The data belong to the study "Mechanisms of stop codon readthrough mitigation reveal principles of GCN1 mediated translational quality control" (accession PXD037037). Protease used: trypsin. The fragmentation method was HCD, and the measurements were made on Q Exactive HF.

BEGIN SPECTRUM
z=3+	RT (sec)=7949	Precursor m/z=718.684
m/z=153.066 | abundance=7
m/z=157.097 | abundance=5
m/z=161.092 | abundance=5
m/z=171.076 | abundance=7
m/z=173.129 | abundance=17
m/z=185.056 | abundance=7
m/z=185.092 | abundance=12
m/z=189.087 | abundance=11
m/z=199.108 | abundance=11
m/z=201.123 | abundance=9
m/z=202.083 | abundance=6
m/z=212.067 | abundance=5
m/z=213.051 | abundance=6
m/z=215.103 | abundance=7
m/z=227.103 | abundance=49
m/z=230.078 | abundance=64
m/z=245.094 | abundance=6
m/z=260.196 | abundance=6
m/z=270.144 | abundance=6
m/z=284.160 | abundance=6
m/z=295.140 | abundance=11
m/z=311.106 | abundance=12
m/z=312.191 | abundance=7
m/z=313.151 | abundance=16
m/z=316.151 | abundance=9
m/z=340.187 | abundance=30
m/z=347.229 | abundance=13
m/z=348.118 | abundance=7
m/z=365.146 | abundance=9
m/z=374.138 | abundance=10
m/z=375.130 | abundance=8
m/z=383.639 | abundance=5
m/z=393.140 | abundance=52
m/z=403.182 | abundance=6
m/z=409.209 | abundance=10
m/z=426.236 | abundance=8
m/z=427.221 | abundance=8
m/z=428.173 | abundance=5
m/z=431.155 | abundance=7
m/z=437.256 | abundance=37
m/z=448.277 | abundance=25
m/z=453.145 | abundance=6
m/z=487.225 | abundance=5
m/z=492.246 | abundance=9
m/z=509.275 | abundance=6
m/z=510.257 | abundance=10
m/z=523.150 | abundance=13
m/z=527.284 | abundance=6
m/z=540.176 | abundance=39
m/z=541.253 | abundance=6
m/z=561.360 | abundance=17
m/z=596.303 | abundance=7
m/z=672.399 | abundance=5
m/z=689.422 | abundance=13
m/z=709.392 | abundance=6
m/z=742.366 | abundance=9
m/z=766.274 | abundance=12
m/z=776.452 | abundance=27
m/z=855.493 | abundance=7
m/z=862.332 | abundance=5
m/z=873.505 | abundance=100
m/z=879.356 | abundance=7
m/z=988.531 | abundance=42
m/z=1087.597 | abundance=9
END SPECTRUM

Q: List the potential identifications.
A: DNYM[+15.9949]PEISTVDPSQLTSIK
Confidence: confident, 99%

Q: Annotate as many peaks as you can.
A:
m/z 260.196: y2
m/z 347.229: y3
m/z 448.277: y4
m/z 561.360: y5
m/z 689.422: y6
m/z 776.452: y7
m/z 873.505: y8
m/z 437.256: y8^2
m/z 988.531: y9
m/z 1087.597: y10
m/z 230.078: b2
m/z 393.140: b3
m/z 540.176: b4
m/z 766.274: b6
m/z 879.356: b7
m/z 672.399: y6-NH3
m/z 855.493: y8-H2O
m/z 212.067: b2-H2O
m/z 213.051: b2-NH3
m/z 375.130: b3-H2O
m/z 523.150: b4-NH3
m/z 862.332: b7-NH3
m/z 202.083: a2
m/z 365.146: a3
m/z 157.097: PS-CO internal
m/z 161.092: ST-CO internal
m/z 171.076: ST-H2O internal
m/z 173.129: IS-CO internal
m/z 185.092: PS internal
m/z 189.087: ST internal
m/z 199.108: PE-CO internal
m/z 201.123: IS internal
m/z 215.103: VD internal
m/z 227.103: PE internal
m/z 245.094: M[+15.9949]P internal
m/z 295.140: PSQ-H2O internal
m/z 311.106: YM[+15.9949] internal
m/z 313.151: PSQ internal
m/z 316.151: TVD internal
m/z 340.187: PEI internal
m/z 374.138: M[+15.9949]PE internal
m/z 403.182: STVD internal
m/z 426.236: PSQL internal
m/z 427.221: PEIS internal
m/z 487.225: M[+15.9949]PEI internal
m/z 527.284: PSQLT internal

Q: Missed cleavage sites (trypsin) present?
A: Zero.

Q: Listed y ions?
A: y2, y3, y4, y5, y6, y7, y8, y9 and y10.

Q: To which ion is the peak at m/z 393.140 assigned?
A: The peak at m/z 393.140 is the ion b3, which here means the first 3 residues (DNY), charge 1+.